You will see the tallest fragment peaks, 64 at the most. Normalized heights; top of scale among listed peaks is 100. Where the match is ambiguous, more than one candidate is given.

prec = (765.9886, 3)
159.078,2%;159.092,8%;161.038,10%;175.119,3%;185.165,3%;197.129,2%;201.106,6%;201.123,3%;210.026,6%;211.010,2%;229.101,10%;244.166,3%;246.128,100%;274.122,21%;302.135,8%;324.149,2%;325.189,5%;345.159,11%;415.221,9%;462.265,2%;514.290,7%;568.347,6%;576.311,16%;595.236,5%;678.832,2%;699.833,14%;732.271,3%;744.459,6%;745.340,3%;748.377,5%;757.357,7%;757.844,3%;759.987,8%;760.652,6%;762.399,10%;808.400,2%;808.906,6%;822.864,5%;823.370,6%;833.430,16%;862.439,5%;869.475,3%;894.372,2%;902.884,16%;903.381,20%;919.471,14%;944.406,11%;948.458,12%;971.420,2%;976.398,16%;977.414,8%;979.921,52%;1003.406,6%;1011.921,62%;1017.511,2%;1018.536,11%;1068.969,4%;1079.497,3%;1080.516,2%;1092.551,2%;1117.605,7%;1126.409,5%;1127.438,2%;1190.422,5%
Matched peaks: 175.119 is y1; 462.265 is y4; 576.311 is y5; 762.399 is y6; 833.430 is y7; 948.458 is y8; 1079.497 is y9; 699.833 is y11 2+; 757.357 is y12 2+; 822.864 is y13 2+; 902.884 is y14 2+; 976.398 is y15 2+; 1011.921 is y16 2+; 274.122 is b2; 345.159 is b3; 732.271 is b11 2+; 894.372 is y14-NH3 2+; 944.406 is y15-CH4SO 2+; 979.921 is y16-CH4SO 2+; 1003.406 is y16-NH3 2+; 246.128 is a2; 759.987 is parent-H2O 3+; 201.123 is int(TV); 159.092 is imm W; 823.370 is y13 2+ iso1; 903.381 is y14 2+ iso1
ID: C(cam)IAM(ox)C(cam)MDRYMDAWNTVSR - almost certain, 99%
Modifications: carbamidomethylation on C1, oxidation on M4 and carbamidomethylation on C5
Elemental formula: C93H146N28O30S5
Calculated monoisotopic mass: 2294.9363 Da
Explained intensity: 69%
Bonds covered: 13 of 17
Taxon: Mus musculus
Order taken from the database: C1-I2, R8-Y9, T15-S17

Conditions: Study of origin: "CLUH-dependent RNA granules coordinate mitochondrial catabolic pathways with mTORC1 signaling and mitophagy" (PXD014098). Species sampled: Mus musculus. Proteolysis: trypsin. The instrument in this experiment was Q Exactive; ions were fragmented by HCD.